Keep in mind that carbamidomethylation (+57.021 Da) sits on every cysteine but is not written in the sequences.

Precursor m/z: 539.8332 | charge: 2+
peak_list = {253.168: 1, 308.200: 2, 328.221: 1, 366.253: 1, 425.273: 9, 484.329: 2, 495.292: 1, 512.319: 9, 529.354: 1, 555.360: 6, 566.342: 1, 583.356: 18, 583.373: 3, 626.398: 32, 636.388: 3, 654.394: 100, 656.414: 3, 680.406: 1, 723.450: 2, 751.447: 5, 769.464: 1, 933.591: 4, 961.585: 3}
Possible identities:
  IRIEAAPPLV, 0.99
Mass error: -2.6 ppm
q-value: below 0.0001
From protein: Ubiquinone biosynthesis protein coq4, mitochondrial (coq4, O94453)
Taxon: Schizosaccharomyces pombe
Precursor neutral mass: 1077.652 Da
Labelled peaks:
m/z 328.22: y3 +PLV
m/z 425.27: y4 +P
m/z 512.32: b4
m/z 583.36: b5 +A
m/z 654.39: b6 +A
m/z 751.45: b7 +P
m/z 961.59: b9 +PL
m/z 253.17: b2-NH3
m/z 366.25: b3-NH3
m/z 495.29: b4-NH3
m/z 636.39: b6-H2O
m/z 555.36: a5
m/z 626.40: a6
m/z 723.45: a7
m/z 933.59: a9

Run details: The material is from Schizosaccharomyces pombe 927. Conditions of this sample: material: mitochondria; extract: anti-cMyc immunoprecipitate. The proteins had been digested by trypsin. Source instrument: timsTOF Pro.